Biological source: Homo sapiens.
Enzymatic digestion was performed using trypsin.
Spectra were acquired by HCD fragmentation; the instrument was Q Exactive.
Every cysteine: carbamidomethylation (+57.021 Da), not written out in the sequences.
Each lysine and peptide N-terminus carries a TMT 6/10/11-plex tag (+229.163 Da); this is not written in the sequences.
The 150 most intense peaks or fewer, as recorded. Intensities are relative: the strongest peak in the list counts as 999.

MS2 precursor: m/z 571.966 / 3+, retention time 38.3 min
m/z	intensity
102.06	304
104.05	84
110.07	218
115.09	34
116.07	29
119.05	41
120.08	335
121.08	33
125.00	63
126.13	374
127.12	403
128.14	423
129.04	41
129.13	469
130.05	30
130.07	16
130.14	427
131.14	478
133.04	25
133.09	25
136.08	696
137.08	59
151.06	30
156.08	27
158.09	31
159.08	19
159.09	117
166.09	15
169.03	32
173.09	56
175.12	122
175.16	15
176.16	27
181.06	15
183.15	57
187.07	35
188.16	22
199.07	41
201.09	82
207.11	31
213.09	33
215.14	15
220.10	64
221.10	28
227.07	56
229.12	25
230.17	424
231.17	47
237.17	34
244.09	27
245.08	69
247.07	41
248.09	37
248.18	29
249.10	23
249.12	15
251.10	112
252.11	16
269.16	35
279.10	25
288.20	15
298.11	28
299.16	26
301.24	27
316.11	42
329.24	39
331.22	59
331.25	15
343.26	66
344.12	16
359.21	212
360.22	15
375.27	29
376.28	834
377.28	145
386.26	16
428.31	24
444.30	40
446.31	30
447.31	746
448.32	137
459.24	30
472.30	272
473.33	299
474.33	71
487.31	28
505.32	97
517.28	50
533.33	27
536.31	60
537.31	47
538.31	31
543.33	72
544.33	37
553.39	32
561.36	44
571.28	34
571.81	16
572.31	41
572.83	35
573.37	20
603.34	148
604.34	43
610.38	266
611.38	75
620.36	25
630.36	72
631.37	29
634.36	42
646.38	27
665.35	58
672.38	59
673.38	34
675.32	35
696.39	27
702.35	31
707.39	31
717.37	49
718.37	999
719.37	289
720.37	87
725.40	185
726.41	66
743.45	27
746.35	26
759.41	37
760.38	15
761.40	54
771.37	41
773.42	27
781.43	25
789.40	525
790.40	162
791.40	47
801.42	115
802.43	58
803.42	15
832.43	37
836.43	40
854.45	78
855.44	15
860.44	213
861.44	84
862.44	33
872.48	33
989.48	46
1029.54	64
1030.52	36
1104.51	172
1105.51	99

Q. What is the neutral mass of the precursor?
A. 1712.876 Da; that is (m/z − 1.00728) times 3.

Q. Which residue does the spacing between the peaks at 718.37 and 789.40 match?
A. The gap amounts to 71.03; the matching residue is alanine (A) at residue mass 71.04.

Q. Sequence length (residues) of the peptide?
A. Residue count: 11.

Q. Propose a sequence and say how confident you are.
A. EIMDAAEDYAK - 99%

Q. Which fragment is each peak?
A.
m/z 102.06: imm E
m/z 104.05: imm M
m/z 126.13: tag reporter
m/z 127.12: tag reporter
m/z 128.14: tag reporter
m/z 129.13: tag reporter
m/z 130.14: tag reporter
m/z 131.14: tag reporter
m/z 136.08: imm Y
m/z 137.08: imm Y M+1
m/z 159.08: internal DA-CO
m/z 173.09: internal AE-CO
m/z 187.07: internal DA
m/z 201.09: internal AE
m/z 227.07: internal ED-H2O
m/z 230.17: intact tag
m/z 231.17: intact tag M+1
m/z 245.08: internal ED
m/z 247.07: internal MD
m/z 251.10: internal DY-CO
m/z 252.11: internal DY-CO M+1
m/z 279.10: internal DY
m/z 298.11: internal AED-H2O
m/z 316.11: internal AED
m/z 331.22: a_1
m/z 359.21: b_1
m/z 360.22: b_1 M+1
m/z 376.28: y_1
m/z 377.28: y_1 M+1
m/z 444.30: a_2
m/z 447.31: y_2
m/z 448.32: y_2 M+1
m/z 472.30: b_2
m/z 603.34: b_3
m/z 604.34: b_3 M+1
m/z 610.38: y_3
m/z 611.38: y_3 M+1
m/z 707.39: y_4-H2O
m/z 718.37: b_4
m/z 719.37: b_4 M+1
m/z 720.37: b_4 M+2
m/z 725.40: y_4
m/z 726.41: y_4 M+1
m/z 789.40: b_5
m/z 790.40: b_5 M+1
m/z 791.40: b_5 M+2
m/z 854.45: y_5
m/z 860.44: b_6
m/z 861.44: b_6 M+1
m/z 862.44: b_6 M+2
m/z 989.48: b_7
m/z 1104.51: b_8
m/z 1105.51: b_8 M+1

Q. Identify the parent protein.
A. Aspartate--tRNA ligase, cytoplasmic (DARS1, P14868), residues 16 to 26.